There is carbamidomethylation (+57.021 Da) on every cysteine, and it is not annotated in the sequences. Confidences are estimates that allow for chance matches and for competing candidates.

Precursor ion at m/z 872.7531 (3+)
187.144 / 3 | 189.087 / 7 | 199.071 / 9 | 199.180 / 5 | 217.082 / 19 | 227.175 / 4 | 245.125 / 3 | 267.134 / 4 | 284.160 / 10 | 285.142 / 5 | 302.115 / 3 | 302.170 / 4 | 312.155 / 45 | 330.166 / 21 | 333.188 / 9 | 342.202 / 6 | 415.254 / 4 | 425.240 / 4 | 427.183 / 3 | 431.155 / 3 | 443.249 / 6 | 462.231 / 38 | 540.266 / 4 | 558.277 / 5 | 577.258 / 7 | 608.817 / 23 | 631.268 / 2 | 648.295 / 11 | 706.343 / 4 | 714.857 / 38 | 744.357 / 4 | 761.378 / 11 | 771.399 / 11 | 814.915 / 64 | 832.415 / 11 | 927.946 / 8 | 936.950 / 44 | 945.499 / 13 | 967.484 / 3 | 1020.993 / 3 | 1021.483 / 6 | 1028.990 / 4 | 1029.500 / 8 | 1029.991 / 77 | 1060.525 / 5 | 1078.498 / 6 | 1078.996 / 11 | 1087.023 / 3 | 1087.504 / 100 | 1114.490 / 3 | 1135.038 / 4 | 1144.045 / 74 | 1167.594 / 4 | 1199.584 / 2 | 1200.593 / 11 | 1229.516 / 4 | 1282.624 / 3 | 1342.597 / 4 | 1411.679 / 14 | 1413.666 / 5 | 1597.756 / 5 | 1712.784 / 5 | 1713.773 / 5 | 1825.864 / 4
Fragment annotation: 333.188: y3 | 462.231: y4 | 577.258: y5 | 648.295: y6 | 761.378: y7 | 832.415: y8 | 945.499: y9 | 1060.525: y10 | 608.817: y11++ | 714.857: y13++ | 771.399: y14++ | 814.915: y15++ | 936.950: y17++ | 1029.991: y18++ | 1087.504: y19++ | 1144.045: y20++ | 1200.593: y21++ | 217.082: b2 | 330.166: b3 | 443.249: b4 | 558.277: b5 | 744.357: b6 | 245.125: y2-NH3 | 631.268: y6-NH3 | 1411.679: y13-NH3 | 706.343: y13-NH3++ | 927.946: y17-H2O++ | 1020.993: y18-H2O++ | 1021.483: y18-NH3++ | 1078.498: y19-H2O++ | 1078.996: y19-NH3++ | 1135.038: y20-H2O++ | 199.071: b2-H2O | 312.155: b3-H2O | 425.240: b4-H2O | 540.266: b5-H2O | 189.087: a2 | 302.170: a3 | 415.254: a4 | 199.180: internal IL-CO | 227.175: internal IL | 302.115: internal DW | 342.202: internal ILD | 431.155: internal DWE
Match: DTILDWEDSLPDRDLALADEASR, 0.99
Modifications: none
Theoretical neutral mass: 2615.2351 Da
Intensity explained: 90%
Order taken from the database: D1-T2, E7-D8, P11-D12, A21-R23

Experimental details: organism=Homo sapiens. Experimental condition: strain: HEK293T; material: cells; treatment: paclitaxel (mitotic arrest); time: mitosis; medium: DMEM with 10% fetal bovine serum; extract: anti-FLAG immunoprecipitation, in-gel digest. The peptides come from proteins digested with trypsin. The instrument in this experiment was Q Exactive HF; ions were fragmented by HCD.